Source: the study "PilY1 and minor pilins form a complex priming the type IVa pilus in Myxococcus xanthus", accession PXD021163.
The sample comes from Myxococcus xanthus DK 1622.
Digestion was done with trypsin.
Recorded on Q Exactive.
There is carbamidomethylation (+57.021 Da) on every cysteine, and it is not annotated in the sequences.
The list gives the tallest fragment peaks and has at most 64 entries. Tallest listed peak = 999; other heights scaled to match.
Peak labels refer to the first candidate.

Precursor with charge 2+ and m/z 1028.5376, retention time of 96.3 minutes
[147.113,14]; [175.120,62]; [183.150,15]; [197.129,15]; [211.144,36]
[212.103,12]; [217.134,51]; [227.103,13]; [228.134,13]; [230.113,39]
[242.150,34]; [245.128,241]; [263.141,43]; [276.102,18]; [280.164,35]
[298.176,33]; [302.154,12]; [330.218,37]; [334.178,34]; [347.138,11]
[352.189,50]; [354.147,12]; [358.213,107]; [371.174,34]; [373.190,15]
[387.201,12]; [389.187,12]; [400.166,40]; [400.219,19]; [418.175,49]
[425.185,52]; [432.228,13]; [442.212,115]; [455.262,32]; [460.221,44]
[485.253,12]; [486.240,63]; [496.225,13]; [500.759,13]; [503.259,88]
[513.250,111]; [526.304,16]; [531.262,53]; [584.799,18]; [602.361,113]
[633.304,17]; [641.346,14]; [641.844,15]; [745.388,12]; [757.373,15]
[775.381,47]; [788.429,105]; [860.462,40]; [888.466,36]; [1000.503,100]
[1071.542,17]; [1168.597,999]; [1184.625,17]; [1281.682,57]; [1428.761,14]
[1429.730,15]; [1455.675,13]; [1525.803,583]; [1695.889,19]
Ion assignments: y1 175.120, y6 602.361, y8 788.429, y10 1000.503, y10(2+) 500.759, y11 1071.542, y12 1168.597, y12(2+) 584.799, y13 1281.682, y13(2+) 641.346, y14 1428.761, y15 1525.803, y17 1695.889, b3 230.113, b5 418.175, b6 531.262, b8 775.381, b9 888.466, b3-H2O 212.103, b5-H2O 400.166, b6-H2O 513.250, b8-H2O 757.373, int(LP-CO) 183.150, int(LP) 211.144, int(PF-CO) 217.134, int(GLA) 242.150, int(PF) 245.128, int(SMG) 276.102, int(MGL) 302.154, int(ASMG) 347.138, int(LPF) 358.213, int(SMGL) 389.187, int(PFIP) 455.262, int(PFIPA) 526.304, y13(2+) 13C 641.844
Suggested sequence: AASMGLPFIPAPDADVSGLAR (90%)
Mods: none | Calculated monoisotopic mass: 2055.0459 Da | Mass error: +7.2 ppm | Matched intensity: 78% | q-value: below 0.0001 | Neutral mass: 2055.061 Da